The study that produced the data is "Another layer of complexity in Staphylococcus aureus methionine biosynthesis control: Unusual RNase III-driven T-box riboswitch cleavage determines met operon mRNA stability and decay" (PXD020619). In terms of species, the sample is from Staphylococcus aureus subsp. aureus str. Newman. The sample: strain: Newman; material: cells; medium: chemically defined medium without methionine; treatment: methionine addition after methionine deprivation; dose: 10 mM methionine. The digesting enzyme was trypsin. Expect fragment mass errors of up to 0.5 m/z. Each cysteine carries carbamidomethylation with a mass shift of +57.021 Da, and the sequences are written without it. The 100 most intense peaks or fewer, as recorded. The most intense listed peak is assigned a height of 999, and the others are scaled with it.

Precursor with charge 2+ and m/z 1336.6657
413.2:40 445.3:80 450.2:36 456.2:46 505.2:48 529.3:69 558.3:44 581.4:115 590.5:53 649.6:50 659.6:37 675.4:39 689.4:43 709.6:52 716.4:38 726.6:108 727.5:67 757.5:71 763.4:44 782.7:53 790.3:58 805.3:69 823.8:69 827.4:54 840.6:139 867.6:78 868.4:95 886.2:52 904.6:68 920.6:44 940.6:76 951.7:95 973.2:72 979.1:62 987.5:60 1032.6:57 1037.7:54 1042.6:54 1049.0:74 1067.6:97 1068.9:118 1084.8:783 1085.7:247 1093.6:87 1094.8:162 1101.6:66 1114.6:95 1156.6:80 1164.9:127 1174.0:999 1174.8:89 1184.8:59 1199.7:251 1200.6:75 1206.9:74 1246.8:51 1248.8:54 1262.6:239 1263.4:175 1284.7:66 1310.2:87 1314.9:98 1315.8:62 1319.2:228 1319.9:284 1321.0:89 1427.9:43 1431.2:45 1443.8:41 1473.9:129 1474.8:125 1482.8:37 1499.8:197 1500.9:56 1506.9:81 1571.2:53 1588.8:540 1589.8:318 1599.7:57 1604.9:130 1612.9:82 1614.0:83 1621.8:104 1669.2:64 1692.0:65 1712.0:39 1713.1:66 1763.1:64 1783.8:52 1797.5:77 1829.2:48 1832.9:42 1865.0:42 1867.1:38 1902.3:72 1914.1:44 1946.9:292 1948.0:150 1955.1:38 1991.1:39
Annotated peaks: 445.3 y4+; 558.3 y5+ +I; 726.6 y7+ +PA; 840.6 y8+ +N; 1084.8 y10+ +PF; 1199.7 y11+ +D; 1314.9 y12+ +D; 1499.8 y14+ +GK; 1612.9 y15+ +L; 1829.2 y17+ +SE; 1068.9 y20++ +YGS; 1174.0 y22++ +PI; 757.5 b6+; 1473.9 b13+; 1588.8 b14+ +D; 1832.9 b16+ +PF; 1946.9 b17+ +N; 1114.6 b20++ +PAI; 709.6 y7-NH3+; 1067.6 y10-NH3+; 1482.8 y14-NH3+; 1955.1 y19-H2O+; 1164.9 y22-H2O++; 1042.6 b9-H2O+; 1032.6 a9+; 1085.7 y10+ M+1; 1200.6 y11+ M+1; 1315.8 y12+ M+1; 1474.8 b13+ M+1; 1500.9 y14+ M+1; 1589.8 b14+ M+1; 1614.0 y15+ M+1; 1948.0 b17+ M+1
Putative peptide: YYPIYGSSELGKDDPFNPAIALNK, probability 99%
Elemental formula: C124H182N28O38
Theoretical neutral mass: 2671.3170 Da
Explained intensity: 53%
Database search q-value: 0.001
Taxon: Staphylococcus aureus
Neutral mass: 2671.317 Da